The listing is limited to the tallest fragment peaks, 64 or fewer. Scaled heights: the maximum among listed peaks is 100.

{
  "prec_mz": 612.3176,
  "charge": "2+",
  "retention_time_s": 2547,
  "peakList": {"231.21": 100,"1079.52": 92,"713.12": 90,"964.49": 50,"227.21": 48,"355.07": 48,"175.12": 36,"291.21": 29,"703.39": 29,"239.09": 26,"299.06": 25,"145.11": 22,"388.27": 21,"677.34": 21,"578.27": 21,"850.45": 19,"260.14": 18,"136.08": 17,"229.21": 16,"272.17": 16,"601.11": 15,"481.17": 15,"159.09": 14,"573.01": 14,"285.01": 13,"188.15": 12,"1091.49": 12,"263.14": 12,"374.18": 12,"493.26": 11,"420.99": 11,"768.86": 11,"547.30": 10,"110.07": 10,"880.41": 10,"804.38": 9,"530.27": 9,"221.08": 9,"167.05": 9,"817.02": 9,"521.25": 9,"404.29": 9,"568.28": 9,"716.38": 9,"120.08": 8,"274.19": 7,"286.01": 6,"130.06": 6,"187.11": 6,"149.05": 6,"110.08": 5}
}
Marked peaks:
* 964.49 = y8
* 175.12 = y1
* 703.39 = y6
* 145.11 = intact tag
* 677.34 = b5
* 578.27 = b4
* 850.45 = y7
* 260.14 = b1
* 159.09 = W immonium
* 374.18 = b2
* 493.26 = a3
* 547.30 = y4
* 530.27 = y4-NH3
* 521.25 = b3
* 120.08 = F immonium
* 274.19 = y2
Proposed peptide: (itraq4)-DNFGVWSVR, probability 99%
Mods: an iTRAQ 4-plex tag on the N-terminus
Molecular formula: C53[13C]3H82N15[15N]O15
Monoisotopic mass: 1222.6217 Da
Matched intensity: 28%
Cleavages seen: 7 of 8
Order not shown by the fragments: W6-S7

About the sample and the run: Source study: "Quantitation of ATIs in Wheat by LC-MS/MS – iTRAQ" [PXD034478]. The study's record names Triticum aestivum and Triticum turgidum subsp. durum. Flour extracted with 50% 1-propanol/Tris/DTT (total extractable protein), acetone precipitation, trypsin digestion, iTRAQ 4-plex labelling, high-pH RP fractionation into 12 fractions, nanoLC on PepMap C18 with Q Exactive HF DDA. The sample: material: wholemeal flour (grain); extract: total extractable protein (50% 1-propanol, Tris-HCl, DTT), tryptic peptides; itraq mix: control cultivar (114, 116) and ATI-silenced line (115, 117). Proteins were proteolysed with trypsin. Spectra were acquired on Q Exactive HF.